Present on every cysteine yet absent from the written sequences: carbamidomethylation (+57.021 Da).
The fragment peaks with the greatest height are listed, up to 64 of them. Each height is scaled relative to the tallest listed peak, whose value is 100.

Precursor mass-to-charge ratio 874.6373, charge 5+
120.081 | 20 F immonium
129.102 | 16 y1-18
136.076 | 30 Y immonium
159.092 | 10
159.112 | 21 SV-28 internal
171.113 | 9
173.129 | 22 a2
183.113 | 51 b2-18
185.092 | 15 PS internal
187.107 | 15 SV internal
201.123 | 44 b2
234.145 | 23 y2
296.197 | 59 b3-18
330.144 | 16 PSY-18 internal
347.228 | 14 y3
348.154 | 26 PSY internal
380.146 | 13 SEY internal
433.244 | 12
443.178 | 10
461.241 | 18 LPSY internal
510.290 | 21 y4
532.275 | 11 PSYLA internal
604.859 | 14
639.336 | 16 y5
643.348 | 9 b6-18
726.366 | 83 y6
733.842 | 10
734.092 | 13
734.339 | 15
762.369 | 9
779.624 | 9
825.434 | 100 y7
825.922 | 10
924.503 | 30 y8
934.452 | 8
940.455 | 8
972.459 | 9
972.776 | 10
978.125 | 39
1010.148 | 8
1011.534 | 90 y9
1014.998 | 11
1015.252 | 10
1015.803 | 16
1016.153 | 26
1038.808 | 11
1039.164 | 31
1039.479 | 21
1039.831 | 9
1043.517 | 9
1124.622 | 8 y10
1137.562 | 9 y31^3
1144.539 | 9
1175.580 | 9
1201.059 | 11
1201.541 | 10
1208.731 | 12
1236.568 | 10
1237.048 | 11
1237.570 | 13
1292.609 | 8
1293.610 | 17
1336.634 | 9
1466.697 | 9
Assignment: VTLPSYLANGGDGFQMIKDELLKHDSGDQDISVVSEYISK, probability 0.90
Error: +0.7 ppm
Cleavages seen: 11 of 39
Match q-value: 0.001
Protein match: 5'-nucleotidase (Nt5e, Q61503)
Order taken from the database: V1-T2, L3-N9, G10-D30, S39-K40

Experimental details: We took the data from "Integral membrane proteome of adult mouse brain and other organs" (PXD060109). The origin of the sample is Mus musculus. Membrane preparations extracted with 100 mM Na2CO3 pH 11, pellets solubilized in ComplexioLyte91, short SDS-PAGE, in-gel tryptic digestion; nanoLC C18 reversed-phase, LTQ Orbitrap XL (also Q Exactive HF-X), label-free quantification. Conditions of this sample: genotype: wild type; material: bladder; extract: integral membrane fraction (carbonate-extracted); time: adult. Digestion of the proteins employed trypsin.